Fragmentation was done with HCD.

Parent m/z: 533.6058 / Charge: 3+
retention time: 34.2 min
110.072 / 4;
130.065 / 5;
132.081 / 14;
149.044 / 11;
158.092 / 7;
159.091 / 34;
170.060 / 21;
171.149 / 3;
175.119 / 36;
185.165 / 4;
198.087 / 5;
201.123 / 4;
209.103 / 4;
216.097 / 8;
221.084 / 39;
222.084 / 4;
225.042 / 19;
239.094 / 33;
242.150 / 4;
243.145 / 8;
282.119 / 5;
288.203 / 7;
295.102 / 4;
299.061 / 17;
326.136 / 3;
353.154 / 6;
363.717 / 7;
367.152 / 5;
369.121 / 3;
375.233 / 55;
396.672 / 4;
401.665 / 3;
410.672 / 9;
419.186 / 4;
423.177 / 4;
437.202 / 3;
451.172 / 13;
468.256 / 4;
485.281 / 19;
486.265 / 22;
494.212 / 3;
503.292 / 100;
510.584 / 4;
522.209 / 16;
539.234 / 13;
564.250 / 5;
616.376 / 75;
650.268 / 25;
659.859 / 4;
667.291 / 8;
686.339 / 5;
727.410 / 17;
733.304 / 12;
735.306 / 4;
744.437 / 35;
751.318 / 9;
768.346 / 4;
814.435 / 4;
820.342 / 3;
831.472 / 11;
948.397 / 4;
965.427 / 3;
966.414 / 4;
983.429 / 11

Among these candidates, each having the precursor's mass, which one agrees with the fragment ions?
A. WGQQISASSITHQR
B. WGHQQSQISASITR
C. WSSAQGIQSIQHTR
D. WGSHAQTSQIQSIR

It's D: WGSHAQTSQIQSIR. Matched fragment ions of the b and y series: 1 for A, 1 for B, 1 for C and 11 for D.

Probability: 99%
Fragment assignments: imm(H) at 110.072, y1-17 at 158.092, imm(W) at 159.091, y1 at 175.119, int SQ-18 at 198.087, int SI at 201.123, int HA at 209.103, int SQ at 216.097, int QI at 242.150, y4-18(2+) at 243.145, int GSH at 282.119, y2 at 288.203, int GSHA at 353.154, y6-18(2+) at 363.717, y3 at 375.233, b8-18(2+) at 419.186, y4-18 at 485.281, y4-17 at 486.265, y4 at 503.292, b5 at 539.234, y5 at 616.376, b6-17 at 650.268, b6 at 667.291, y6-17 at 727.410, y6 at 744.437, b7-17 at 751.318, b7 at 768.346, y7-17 at 814.435, y7 at 831.472, b9-18 at 965.427, b9-17 at 966.414, b9 at 983.429